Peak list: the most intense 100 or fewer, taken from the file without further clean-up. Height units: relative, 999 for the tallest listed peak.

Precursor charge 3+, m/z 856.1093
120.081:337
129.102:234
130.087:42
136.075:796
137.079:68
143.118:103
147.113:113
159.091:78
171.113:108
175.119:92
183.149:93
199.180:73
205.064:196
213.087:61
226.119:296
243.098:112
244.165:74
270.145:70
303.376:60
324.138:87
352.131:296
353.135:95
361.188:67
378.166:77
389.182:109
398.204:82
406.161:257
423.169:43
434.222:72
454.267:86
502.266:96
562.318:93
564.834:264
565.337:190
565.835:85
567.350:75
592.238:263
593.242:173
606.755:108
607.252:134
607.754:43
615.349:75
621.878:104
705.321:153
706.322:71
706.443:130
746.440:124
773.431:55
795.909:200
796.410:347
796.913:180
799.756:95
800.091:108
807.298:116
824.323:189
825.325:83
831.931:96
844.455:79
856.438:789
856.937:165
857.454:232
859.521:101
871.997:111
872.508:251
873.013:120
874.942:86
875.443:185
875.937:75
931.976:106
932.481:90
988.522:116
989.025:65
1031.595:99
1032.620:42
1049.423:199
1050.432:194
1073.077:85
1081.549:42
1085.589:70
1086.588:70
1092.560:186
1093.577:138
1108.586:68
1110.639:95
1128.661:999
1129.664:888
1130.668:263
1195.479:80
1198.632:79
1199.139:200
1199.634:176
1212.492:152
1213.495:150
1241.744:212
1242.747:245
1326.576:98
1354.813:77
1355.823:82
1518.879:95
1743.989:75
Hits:
* M[Oxidation]GFAGNTEPQYILPTAIAIKESAK (confidence 99%)
Elemental formula: C115H184N28O36S; Calculated monoisotopic mass: 2565.3149 Da; Intensity explained: 53%; Bond coverage: 14 of 23; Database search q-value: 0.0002; Protein: Actin-related protein 3 (Actr3, A0A2B4SC49); Protein's organism: Stylophora pistillata; Order not shown by the fragments: M1-G2, G5-E8, P9-Q10, T15-A16, A18-I19, E21-A23
Marked peaks: 147.113 (y1), 434.222 (y4), 562.318 (y5), 746.440 (y7), 859.521 (y8), 1031.595 (y10), 1128.661 (y11), 564.834 (y11++), 1241.744 (y12), 1354.813 (y13), 871.997 (y16++), 205.064 (b2), 352.131 (b3), 423.169 (b4), 824.323 (b8), 1049.423 (b10), 1212.492 (b11), 129.102 (y1-H2O), 130.087 (y1-NH3), 1110.639 (y11-H2O), 807.298 (b8-NH3), 1195.479 (b11-NH3), 324.138 (a3), 226.119 (internal PQ), 270.145 (internal PTA), 389.182 (internal PQY), 454.267 (internal PTAIA), 502.266 (internal PQYI), 567.350 (internal PTAIAI), 615.349 (internal PQYIL), 120.081 (imm. F), 136.075 (imm. Y), 137.079 (imm. Y iso1), 353.135 (b3 iso1), 565.337 (y11++ iso1), 565.835 (y11++ iso2), 825.325 (b8 iso1), 1050.432 (b10 iso1), 1129.664 (y11 iso1), 1130.668 (y11 iso2), 1213.495 (b11 iso1), 1242.747 (y12 iso1), 1355.823 (y13 iso1)

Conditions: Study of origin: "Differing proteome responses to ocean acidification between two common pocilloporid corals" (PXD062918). The material is from Stylophora pistillata. Conditions of this sample: material: whole body tissue; treatment: seawater pCO2 ~940 ppm; time: 62 days; medium: seawater at 28 C; method: Q Exactive HF, label-free. Proteins were proteolysed with trypsin. Frag. method: HCD.